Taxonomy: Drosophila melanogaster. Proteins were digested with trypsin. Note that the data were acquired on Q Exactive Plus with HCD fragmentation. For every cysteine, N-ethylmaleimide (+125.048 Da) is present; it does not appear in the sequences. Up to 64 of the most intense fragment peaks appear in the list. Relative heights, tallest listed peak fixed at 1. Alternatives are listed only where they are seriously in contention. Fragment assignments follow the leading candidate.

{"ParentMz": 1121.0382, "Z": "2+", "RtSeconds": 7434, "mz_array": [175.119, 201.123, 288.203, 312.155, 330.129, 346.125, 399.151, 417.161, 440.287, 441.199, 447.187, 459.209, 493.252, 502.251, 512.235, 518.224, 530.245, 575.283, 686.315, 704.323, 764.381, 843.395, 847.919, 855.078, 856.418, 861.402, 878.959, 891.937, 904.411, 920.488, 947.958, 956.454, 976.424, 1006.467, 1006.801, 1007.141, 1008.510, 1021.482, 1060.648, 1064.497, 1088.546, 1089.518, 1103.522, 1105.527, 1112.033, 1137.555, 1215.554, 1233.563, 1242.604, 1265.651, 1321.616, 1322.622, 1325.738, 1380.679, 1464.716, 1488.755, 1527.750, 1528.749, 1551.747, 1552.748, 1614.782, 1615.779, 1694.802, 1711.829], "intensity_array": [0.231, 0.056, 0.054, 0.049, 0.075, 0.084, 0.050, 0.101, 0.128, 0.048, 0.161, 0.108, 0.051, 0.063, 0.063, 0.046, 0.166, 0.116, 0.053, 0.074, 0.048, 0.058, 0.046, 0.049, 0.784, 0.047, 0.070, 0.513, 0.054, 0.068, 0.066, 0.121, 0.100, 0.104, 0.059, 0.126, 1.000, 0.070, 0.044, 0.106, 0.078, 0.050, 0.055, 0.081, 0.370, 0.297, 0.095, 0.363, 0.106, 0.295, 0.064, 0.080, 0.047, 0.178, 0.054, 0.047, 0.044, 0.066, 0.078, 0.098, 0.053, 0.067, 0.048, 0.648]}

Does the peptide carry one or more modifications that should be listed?
No, there is none to report.

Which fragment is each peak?
175.119: y1 +R
288.203: y2 +L
1008.510: y9
1137.555: y10 +E
1265.651: y11 +K
1380.679: y12 +D
1527.750: y13 +F
764.381: y13^2
1614.782: y14 +S
1711.829: y15 +P
856.418: y15^2
891.937: y16^2 +A
956.454: y17^2 +E
1064.497: y19^2 +SE
201.123: b2 +LS
459.209: b4 +EE
530.245: b5 +A
861.402: b8 +PSF
976.424: b9 +D
1233.563: b11 +KE
1694.802: y15-NH3
312.155: b3-H2O
441.199: b4-H2O
512.235: b5-H2O
843.395: b8-H2O
1215.554: b11-H2O
502.251: a5
1112.033: p-H2O^2
330.129: internal EEA
346.125: internal SEE
417.161: internal SEEA
447.187: internal PSFD
575.283: internal PSFDK
704.323: internal PSFDKE
1528.749: y13 iso1
1615.779: y14 iso1

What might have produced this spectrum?
#1 LSEEAPSFDKEPSNSSTFLR, near certain, 99%

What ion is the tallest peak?
You are looking at y9 at m/z 1008.510, which corresponds to the last 9 residues (PSNSSTFLR), charge 1+.